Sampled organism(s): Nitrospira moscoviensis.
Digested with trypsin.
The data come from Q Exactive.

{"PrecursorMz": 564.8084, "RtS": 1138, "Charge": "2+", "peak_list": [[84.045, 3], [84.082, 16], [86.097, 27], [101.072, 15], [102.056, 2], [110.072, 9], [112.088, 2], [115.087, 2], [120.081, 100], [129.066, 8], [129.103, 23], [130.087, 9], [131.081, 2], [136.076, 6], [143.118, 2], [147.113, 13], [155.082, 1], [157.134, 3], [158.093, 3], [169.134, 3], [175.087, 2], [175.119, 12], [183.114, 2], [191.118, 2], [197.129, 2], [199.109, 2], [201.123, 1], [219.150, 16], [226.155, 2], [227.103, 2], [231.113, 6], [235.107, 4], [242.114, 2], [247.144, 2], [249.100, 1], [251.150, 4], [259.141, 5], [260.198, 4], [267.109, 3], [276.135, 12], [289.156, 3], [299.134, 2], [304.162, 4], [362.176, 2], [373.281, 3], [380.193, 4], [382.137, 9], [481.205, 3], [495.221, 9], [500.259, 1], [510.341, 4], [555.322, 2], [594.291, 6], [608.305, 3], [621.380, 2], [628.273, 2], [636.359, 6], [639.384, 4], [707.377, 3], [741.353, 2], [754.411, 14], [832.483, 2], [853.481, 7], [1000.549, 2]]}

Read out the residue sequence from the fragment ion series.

The uncharged mass of the precursor at m/z 564.8084 (2+) is 1127.602 Da.

Starting from water plus a proton (19.018), the y series reads from the C-terminus:
y1 147.113: +128.095 = K
y2 260.198: +113.085 = L/I
y3 373.281: +113.083 = L/I
y4 510.341: +137.060 = H
y5 639.384: +129.043 = E
y6 754.411: +115.027 = D
y7 853.481: +99.070 = V
y8 1000.549: +147.068 = F
The whole peptide (MH+) lies 128.06 above the last y ion, matching a gap, perhaps Q, or A + G

b ladder as read from the N-terminus, with a proton (1.007) as the base:
b 129.066: +128.059 = a gap, perhaps Q, or A + G
b 276.135: +147.069 = F

From these steps alone: [128.059]FVDEHLLK. I and L are not distinguished.

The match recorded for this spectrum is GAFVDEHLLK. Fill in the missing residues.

- GA: calculated 128.059, observed 128.059
The whole peptide comes to 1127.598 Da, against 1127.602 measured.

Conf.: 0.99
Identified fragments: immonium F 120.081 | immonium L/I 86.097 | y1-H2O 129.103 | immonium K-NH3 84.082 | int. FV-CO 219.150 | a2 101.072 | y6 754.411 | y1 147.113 | b3 276.135 | int. DEHL 495.221 | int. DEH 382.137 | immonium H 110.072 | y1-NH3 130.087 | b2 129.066 | y7 853.481 | y2 260.198 | y5 639.384 | y4 510.341 | int. HL 251.150 | int. EHL 380.193 | int. VDEH 481.205 | int. EH 267.109 | immonium E-H2O 84.045 | y3 373.281 | int. FV 247.144 | immonium E 102.056 | y8 1000.549 | int. EH-H2O 249.100